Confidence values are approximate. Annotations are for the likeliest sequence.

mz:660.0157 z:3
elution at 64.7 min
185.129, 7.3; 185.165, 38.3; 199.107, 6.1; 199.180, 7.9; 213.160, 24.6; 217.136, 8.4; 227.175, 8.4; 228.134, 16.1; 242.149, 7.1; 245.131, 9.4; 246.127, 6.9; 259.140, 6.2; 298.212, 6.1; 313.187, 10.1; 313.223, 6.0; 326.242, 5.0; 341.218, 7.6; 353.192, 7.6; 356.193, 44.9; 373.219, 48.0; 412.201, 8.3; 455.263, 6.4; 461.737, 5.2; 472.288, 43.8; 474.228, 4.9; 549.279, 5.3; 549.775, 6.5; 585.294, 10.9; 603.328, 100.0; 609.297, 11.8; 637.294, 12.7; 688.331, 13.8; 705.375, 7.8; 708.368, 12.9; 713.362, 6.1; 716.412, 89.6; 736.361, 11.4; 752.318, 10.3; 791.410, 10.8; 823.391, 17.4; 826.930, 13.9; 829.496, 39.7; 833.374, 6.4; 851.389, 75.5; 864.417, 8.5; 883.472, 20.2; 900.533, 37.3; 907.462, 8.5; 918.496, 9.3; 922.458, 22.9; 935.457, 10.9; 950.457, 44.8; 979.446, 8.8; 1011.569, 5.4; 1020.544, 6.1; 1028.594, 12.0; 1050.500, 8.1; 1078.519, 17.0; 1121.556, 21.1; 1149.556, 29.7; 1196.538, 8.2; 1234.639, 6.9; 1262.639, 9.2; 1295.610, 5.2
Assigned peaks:
mz,ion
373.219,y3
472.288,y4
603.328,y5
716.412,y6
829.496,y7
900.533,y8
1028.594,y9
688.331,b6
851.389,b7
950.457,b8
1078.519,b9
1149.556,b10
1262.639,b11
259.140,y2-NH3
356.193,y3-NH3
455.263,y4-NH3
228.134,y4-NH3++
1011.569,y9-NH3
833.374,b7-H2O
823.391,a7
922.458,a8
1121.556,a10
1234.639,a11
185.129,AL internal
199.107,PT internal
199.180,LL-CO internal
217.136,LM-CO internal
227.175,LL internal
245.131,LM internal
298.212,ALL internal
313.187,QAL internal
474.228,TRES internal
Candidate: VDTRESYVQALLMVPTR
Probability: 0.90
Modifications: none | Elemental formula: C86H144N24O27S | Calculated monoisotopic mass: 1977.0353 Da | Error: -5.1 ppm | Intensity explained: 70% | Backbone bonds with an ion: 9 of 16 | From protein: Probable eukaryotic initiation factor 4A (LMXM_34_0370, E9B5S5) | Species: Leishmania mexicana | Observed mass: 1977.025 Da | Stretches of unproven order: V1-S6, P15-R17

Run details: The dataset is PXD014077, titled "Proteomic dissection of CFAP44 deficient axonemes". Source species: Leishmania mexicana MHOM/GT/2001/U1103. Experimental condition: strain: MHOM/GT/2001/U1103 Cas9 T7; material: flagellar skeletons (axonemes) of promastigotes; genotype: parental (Cas9 T7); extract: detergent- and salt-insoluble flagellar skeleton fraction. The protease here was trypsin. Which instrument and fragmentation? Q Exactive and HCD.